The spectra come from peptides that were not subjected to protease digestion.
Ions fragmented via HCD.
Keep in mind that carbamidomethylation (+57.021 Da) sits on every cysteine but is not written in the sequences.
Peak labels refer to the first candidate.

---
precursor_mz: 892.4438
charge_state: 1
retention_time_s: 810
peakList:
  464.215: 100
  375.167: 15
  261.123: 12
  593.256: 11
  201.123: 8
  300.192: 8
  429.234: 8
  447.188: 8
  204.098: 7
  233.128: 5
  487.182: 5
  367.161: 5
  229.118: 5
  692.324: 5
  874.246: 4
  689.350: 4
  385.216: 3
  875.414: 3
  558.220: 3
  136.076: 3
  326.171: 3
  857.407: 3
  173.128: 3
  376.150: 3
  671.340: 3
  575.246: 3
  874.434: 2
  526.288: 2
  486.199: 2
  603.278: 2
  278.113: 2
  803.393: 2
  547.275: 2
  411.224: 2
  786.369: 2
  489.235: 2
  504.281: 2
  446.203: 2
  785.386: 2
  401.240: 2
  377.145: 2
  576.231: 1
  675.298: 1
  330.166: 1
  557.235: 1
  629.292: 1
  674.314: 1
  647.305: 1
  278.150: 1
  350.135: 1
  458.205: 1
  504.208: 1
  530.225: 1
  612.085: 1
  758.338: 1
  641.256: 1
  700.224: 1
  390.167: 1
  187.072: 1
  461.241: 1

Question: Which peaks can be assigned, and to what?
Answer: 204.098 is y2; 367.161 is y3; 464.215 is y4; 593.256 is y5; 692.324 is y6; 201.123 is b2; 300.192 is b3; 429.234 is b4; 526.288 is b5; 689.350 is b6; 803.393 is b7; 446.203 is y4-H2O; 447.188 is y4-NH3; 575.246 is y5-H2O; 576.231 is y5-NH3; 674.314 is y6-H2O; 675.298 is y6-NH3; 411.224 is b4-H2O; 671.340 is b6-H2O; 785.386 is b7-H2O; 786.369 is b7-NH3; 173.128 is a2; 401.240 is a4; 874.434 is prec-H2O; 875.414 is prec-NH3; 229.118 is internal VE; 233.128 is internal PY-CO; 261.123 is internal PY; 278.113 is internal YN; 326.171 is internal VEP; 375.167 is internal PYN; 390.167 is internal EPY; 489.235 is internal VEPY; 504.208 is internal EPYN; 136.076 is Y immonium

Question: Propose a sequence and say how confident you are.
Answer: TVVEPYNA [0.99]

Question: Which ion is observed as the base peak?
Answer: m/z: 464.215 | Ion: y4 | Description: the last 4 residues (PYNA), charge 1+

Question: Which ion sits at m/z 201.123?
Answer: m/z 201.123 is identified as b2, representing the first 2 residues (TV), charge 1+.